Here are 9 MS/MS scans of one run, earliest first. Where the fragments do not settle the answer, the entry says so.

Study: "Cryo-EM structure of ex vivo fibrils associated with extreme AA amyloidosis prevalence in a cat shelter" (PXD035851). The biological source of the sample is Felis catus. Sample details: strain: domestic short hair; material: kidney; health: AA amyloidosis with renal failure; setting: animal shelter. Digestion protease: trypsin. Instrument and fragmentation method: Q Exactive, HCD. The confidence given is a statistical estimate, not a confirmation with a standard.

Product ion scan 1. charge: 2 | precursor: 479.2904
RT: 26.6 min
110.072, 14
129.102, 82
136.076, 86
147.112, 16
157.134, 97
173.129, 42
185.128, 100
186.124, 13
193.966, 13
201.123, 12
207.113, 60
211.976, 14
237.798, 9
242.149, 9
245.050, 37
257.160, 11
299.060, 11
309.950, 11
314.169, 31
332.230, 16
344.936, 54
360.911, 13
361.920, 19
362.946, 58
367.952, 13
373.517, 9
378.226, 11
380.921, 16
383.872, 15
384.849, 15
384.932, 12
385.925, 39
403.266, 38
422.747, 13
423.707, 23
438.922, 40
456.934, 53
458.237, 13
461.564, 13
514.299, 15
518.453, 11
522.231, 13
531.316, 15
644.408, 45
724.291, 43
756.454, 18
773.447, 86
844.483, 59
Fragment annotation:
129.102,y1-H2O+
147.112,y1+
157.134,a2+
185.128,b2+
257.160,internal AGK
314.169,b3+
332.230,y3+
378.226,y7-H2O++
403.266,y4+
422.747,y8++
514.299,y5-NH3+
531.316,y5+
644.408,y6+
773.447,y7+
844.483,y8+
Peptide call: LAELQAGKK
Probability correct: 0.99
Competing matches: -

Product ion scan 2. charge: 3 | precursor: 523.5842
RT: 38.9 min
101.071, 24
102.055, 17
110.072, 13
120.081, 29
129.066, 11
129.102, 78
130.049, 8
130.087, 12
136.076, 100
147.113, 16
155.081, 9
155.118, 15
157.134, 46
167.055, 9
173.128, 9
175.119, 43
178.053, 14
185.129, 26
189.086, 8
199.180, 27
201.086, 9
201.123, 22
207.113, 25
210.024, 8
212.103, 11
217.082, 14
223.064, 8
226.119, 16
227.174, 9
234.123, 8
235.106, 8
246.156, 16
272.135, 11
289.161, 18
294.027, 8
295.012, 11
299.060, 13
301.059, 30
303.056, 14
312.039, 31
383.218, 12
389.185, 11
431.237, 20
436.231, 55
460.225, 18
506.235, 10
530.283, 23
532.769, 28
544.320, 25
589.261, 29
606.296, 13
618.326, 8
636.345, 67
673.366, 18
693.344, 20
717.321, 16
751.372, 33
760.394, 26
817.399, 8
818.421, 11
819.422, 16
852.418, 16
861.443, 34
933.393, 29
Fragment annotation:
101.071,imm(Q)
102.055,imm(E)
120.081,imm(F)
175.119,y1+
272.135,y2-NH3+
289.161,y2+
389.185,b3+
436.231,y3+
460.225,b4+
506.235,y4-NH3+
589.261,b5+
618.326,y5-H2O+
636.345,y5+
717.321,b6+
751.372,y6+
852.418,y7+
933.393,b8+
Peptide call: KMEAEQTDLSFNR
Probability correct: 0.99
Competing matches: -

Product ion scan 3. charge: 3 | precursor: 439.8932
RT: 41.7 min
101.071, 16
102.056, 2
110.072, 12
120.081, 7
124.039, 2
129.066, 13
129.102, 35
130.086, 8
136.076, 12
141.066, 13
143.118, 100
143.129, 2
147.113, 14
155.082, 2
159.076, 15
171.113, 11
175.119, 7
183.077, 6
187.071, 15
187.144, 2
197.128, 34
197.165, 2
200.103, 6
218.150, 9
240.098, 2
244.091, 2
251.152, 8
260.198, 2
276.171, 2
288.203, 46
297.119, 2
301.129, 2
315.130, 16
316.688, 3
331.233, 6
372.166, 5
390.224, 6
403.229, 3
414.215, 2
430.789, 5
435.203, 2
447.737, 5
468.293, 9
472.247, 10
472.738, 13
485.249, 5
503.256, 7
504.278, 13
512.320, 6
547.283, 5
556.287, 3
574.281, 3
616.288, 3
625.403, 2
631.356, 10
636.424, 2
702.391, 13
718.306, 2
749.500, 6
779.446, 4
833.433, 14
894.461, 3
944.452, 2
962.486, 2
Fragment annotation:
101.071,imm(Q)
102.056,imm(E)
110.072,imm(H)
129.102,y1-H2O+
130.086,y1-NH3+
136.076,imm(Y)
143.118,a2+
147.113,y1+
171.113,b2+
218.150,y2+
297.119,internal GEQ-H2O
315.130,internal GEQ
331.233,y3+
372.166,internal AYH
414.215,internal YHL
468.293,y4+
472.738,y8-NH3++
485.249,internal AYHL
574.281,y10++
631.356,y5+
702.391,y6+
833.433,y7+
Peptide call: GIGEQMAYHLAK
Probability correct: 0.99
Competing matches: -

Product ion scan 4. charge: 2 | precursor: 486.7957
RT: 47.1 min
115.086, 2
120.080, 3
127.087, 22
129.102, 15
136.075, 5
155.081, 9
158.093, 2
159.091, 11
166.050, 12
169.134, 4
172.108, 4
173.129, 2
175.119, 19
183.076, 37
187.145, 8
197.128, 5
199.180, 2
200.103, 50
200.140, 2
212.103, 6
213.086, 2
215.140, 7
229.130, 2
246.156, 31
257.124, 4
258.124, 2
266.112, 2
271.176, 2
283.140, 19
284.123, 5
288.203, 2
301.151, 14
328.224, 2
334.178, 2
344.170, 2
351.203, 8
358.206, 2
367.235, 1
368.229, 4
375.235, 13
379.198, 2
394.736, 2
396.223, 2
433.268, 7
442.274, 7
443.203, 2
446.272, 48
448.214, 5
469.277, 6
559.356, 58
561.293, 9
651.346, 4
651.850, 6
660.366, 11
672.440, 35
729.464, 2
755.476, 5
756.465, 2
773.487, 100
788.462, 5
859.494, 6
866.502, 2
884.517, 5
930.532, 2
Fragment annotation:
158.093,y1-NH3+
172.108,a2+
175.119,y1+
183.076,b2-NH3+
187.145,internal TL-CO
197.128,internal TL-H2O
200.103,b2+
215.140,internal TL
271.176,y2-NH3+
283.140,b3-H2O+
284.123,b3-NH3+
288.203,y2+
301.151,b3+
328.224,internal TLL
358.206,y3-NH3+
375.235,y3+
396.223,b4-H2O+
442.274,y8-H2O++
446.272,y4+
559.356,y5+
672.440,y6+
755.476,y7-H2O+
756.465,y7-NH3+
773.487,y7+
884.517,y8-NH3+
Peptide call: AQTLLASIR
Probability correct: 0.99
Competing matches: -
Probably co-isolated: GPGGAWAAKVISDAR, 3+, precursor 485.93. Ions: b2+ 155.081, b3+ 212.103, y2+ 246.156, y4+ 448.214, y6+ 660.366, y7+ 788.462, y8+ 859.494, y9+ 930.532

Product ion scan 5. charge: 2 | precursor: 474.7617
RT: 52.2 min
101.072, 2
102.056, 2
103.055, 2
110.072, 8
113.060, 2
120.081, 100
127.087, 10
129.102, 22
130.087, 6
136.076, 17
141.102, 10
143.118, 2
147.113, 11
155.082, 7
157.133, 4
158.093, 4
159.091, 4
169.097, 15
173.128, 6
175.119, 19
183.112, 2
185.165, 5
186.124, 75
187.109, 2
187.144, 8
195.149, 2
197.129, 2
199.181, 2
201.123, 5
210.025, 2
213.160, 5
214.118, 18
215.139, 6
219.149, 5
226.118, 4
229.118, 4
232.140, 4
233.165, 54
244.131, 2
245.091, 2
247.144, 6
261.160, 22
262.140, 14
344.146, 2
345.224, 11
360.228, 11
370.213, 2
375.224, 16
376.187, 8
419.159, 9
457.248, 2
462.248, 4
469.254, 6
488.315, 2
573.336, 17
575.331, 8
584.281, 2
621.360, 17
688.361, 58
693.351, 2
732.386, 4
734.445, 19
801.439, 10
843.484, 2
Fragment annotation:
120.081,imm(F)
158.093,y1-NH3+
173.128,internal LS-CO
175.119,y1+
183.112,internal LS-H2O
187.144,internal TL-CO
197.129,internal TL-H2O
201.123,internal LS
215.139,internal TL
229.118,internal LD
233.165,a2+
261.160,b2+
376.187,b3+
573.336,y5+
688.361,y6+
801.439,y7+
Peptide call: FLDTLSPR
Probability correct: 0.75
Competing matches: IFDSTLPR (0.15)
The fragments do not clearly separate these candidates.

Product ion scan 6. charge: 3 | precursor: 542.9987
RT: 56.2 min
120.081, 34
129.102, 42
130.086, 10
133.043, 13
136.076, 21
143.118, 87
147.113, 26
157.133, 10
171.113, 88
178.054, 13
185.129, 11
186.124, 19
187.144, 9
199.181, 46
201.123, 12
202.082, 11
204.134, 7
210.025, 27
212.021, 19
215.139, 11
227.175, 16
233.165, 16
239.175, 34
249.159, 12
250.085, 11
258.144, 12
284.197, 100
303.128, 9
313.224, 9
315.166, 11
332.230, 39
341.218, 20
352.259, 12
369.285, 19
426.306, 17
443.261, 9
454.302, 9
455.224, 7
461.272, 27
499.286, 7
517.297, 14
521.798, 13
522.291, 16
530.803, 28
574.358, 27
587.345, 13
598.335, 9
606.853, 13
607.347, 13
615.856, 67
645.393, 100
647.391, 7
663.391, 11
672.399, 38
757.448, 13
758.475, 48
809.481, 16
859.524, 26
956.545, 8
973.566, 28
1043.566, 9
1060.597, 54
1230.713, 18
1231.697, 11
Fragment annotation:
129.102,y1-H2O+
130.086,y1-NH3+
143.118,a2+
147.113,y1+
157.133,internal IA-CO
171.113,b2+
185.129,internal IA
186.124,internal GK
187.144,internal TI-CO
199.181,internal LL-CO
201.123,internal LS
202.082,internal SN
215.139,internal TI
227.175,internal LL
258.144,internal GLS
284.197,b3+
303.128,internal SNT
315.166,internal LSN
332.230,y3+
341.218,internal GLLG
426.306,a5+
443.261,y4-H2O+
454.302,b5+
461.272,y4+
521.798,y10-H2O++
522.291,y10-NH3++
530.803,y10++
574.358,y5+
587.345,y11++
606.853,y12-H2O++
607.347,y12-NH3++
615.856,y12++
645.393,y6+
663.391,y13-H2O++
672.399,y13++
757.448,y15++
758.475,y7+
859.524,y8+
956.545,y9-NH3+
973.566,y9+
1043.566,y10-NH3+
1060.597,y10+
1230.713,y12+
Peptide call: LGLLGLSNTIALEGKK
Probability correct: 0.99
Competing matches: -

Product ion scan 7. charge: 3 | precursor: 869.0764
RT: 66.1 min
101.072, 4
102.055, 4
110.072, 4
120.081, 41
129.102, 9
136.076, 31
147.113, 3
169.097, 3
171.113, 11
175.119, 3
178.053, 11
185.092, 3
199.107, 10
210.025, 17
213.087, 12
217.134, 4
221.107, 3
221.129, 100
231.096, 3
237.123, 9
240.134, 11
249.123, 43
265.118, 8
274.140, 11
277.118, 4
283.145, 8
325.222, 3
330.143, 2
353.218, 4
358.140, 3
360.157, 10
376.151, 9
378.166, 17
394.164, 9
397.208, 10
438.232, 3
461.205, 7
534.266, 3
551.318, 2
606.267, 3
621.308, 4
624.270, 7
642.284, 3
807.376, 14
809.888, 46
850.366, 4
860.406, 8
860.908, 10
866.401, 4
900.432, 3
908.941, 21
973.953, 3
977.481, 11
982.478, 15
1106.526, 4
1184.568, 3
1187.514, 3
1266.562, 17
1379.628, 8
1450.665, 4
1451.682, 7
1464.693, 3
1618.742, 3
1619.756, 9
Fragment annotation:
102.055,imm(E)
110.072,imm(H)
120.081,imm(F)
129.102,y1-H2O+
136.076,imm(Y)
147.113,y1+
169.097,internal PA
171.113,internal GI
199.107,y3++
213.087,internal ET-H2O
221.129,a2+
231.096,internal ET
237.123,internal TY-CO
240.134,internal PAA
249.123,b2+
265.118,internal TY
277.118,internal FE
353.218,internal PAAL
360.157,b3-H2O+
376.151,internal ETY-H2O
378.166,b3+
394.164,internal ETY
397.208,y3+
438.232,internal PTPAA
461.205,b4-H2O+
534.266,y4+
551.318,internal PTPAAL
621.308,y5+
624.270,b5-H2O+
642.284,b5+
807.376,y6+
809.888,y14++
860.406,y15++
860.908,y15++ isotope
900.432,y16-NH3++
908.941,y16++
973.953,y17-NH3++
977.481,y8+
982.478,y17++
1106.526,y9+
1266.562,y10+
1379.628,y11+
1450.665,y12+
1618.742,y14+
Peptide call: TFETYFPTPAALC[Carbamidomethyl]EGIWSHSYK
Probability correct: 0.99
Competing matches: -

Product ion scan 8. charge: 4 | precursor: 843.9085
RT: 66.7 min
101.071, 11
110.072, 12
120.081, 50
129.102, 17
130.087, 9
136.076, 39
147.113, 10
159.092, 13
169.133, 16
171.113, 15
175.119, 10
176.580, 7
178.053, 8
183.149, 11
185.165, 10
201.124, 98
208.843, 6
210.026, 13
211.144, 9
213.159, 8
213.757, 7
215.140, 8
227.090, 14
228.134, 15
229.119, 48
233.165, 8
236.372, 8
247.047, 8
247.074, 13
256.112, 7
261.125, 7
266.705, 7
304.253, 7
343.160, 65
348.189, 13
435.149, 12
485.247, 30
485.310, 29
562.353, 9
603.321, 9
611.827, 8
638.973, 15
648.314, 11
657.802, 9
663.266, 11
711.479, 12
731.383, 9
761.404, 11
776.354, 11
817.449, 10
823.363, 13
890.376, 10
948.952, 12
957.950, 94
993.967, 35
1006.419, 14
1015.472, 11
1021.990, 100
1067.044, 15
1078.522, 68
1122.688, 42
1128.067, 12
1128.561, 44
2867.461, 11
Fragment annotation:
110.072,imm(H)
120.081,imm(F)
129.102,y1-H2O+
130.087,y1-NH3+
136.076,imm(Y)
147.113,y1+
171.113,internal IG
183.149,internal PL-CO
185.165,internal IV-CO
201.124,a2+
211.144,internal PL
213.159,internal IV
228.134,internal LN
229.119,b2+
343.160,b3+
348.189,y4+
435.149,internal DGFD
485.247,y5+
638.973,y18+++
648.314,y6+
761.404,y7+
890.376,b8+
948.952,y18-H2O++
957.950,y18++
1021.990,y20++
1078.522,y21++
1128.067,y22++
Peptide call: DLNLDGFDDIVIGAPLEDDHGGAVYIYHGSGK
Probability correct: 0.90
Competing matches: -

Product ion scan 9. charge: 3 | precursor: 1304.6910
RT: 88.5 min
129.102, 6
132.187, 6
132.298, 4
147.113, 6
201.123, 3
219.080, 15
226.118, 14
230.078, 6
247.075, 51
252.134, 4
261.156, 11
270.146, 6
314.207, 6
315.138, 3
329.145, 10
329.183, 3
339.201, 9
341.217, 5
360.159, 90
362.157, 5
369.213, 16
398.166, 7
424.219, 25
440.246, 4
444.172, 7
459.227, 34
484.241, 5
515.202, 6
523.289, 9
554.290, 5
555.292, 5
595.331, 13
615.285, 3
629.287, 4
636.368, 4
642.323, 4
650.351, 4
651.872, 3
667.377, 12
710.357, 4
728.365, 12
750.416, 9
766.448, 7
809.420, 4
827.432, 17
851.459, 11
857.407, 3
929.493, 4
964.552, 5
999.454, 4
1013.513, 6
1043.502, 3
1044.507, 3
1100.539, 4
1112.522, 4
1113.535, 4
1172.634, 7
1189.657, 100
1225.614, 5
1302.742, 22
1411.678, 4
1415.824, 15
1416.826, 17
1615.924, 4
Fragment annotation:
129.102,y1-H2O+
147.113,y1+
201.123,internal SI
219.080,a2+
226.118,internal PQ
230.078,internal ND
247.075,b2+
252.134,internal PTA-H2O
261.156,y2+
270.146,internal PTA
314.207,internal SIL
329.145,internal DVN
329.183,internal ITN
339.201,internal LPQ
360.159,b3+
369.213,internal VPTA
424.219,y3+
444.172,internal DVND
459.227,b4+
523.289,y4+
554.290,internal PQITN
555.292,internal PTAVW
595.331,y10++
636.368,y5+
642.323,internal PTAVWS
651.872,y11++
667.377,internal PQITNL
710.357,b7-H2O+
728.365,b7+
750.416,y6+
809.420,b8-H2O+
827.432,b8+
851.459,y7+
964.552,y8+
1013.513,b9+
1100.539,b10+
1172.634,y10-NH3+
1189.657,y10+
1302.742,y11+
1415.824,y12+
1416.826,y12+ isotope
Peptide call: DMLVPTAVWSGGQDLLADVNDVSILLPQITNLVYNK
Probability correct: 0.99
Competing matches: -